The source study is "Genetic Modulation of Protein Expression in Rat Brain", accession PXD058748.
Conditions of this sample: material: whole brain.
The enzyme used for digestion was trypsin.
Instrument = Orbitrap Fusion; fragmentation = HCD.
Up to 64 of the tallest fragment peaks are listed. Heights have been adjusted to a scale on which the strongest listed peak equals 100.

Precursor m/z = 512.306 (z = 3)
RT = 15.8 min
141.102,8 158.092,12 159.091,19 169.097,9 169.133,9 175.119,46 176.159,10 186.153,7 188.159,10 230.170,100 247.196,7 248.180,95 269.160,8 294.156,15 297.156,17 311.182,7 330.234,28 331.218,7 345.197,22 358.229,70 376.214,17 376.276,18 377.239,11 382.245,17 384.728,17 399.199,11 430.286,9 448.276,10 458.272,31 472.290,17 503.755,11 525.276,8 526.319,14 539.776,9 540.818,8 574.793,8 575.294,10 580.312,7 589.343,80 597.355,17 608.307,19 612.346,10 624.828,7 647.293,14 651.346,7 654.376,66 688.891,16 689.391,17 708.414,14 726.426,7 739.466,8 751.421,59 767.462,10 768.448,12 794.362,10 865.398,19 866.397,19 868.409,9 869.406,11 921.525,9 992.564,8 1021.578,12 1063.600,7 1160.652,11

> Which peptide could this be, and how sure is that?
1. [TMT6plex]-QPAAGLPGRPVSR (very high, 99%)

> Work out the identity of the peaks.
m/z 141.102: internal-PA-CO
m/z 158.092: y1-NH3+
m/z 169.097: internal-PA
m/z 175.119: y1+
m/z 230.170: intact tag
m/z 297.156: internal-PAAG
m/z 311.182: internal-PGR
m/z 330.234: a1+
m/z 358.229: b1+
m/z 376.214: y7-NH3++
m/z 384.728: y7++
m/z 458.272: y4+
m/z 526.319: b3+
m/z 540.818: y11++
m/z 589.343: y12++
m/z 597.355: b4+
m/z 654.376: b5+
m/z 739.466: a6+
m/z 751.421: y7-NH3+
m/z 767.462: b6+
m/z 768.448: y7+
m/z 992.564: y10-NH3+
m/z 1063.600: y11-NH3+
m/z 1160.652: y12-NH3+

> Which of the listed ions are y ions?
y1, y4, y7, y11 and y12.

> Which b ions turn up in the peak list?
b1, b3, b4, b5 and b6.

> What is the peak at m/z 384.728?
m/z 384.728 is assigned as y7++, that is, the last 7 residues (PGRPVSR), charge 2+.

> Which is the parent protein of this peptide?
Microtubule-associated protein tau (Mapt, P19332), residues 350 to 362.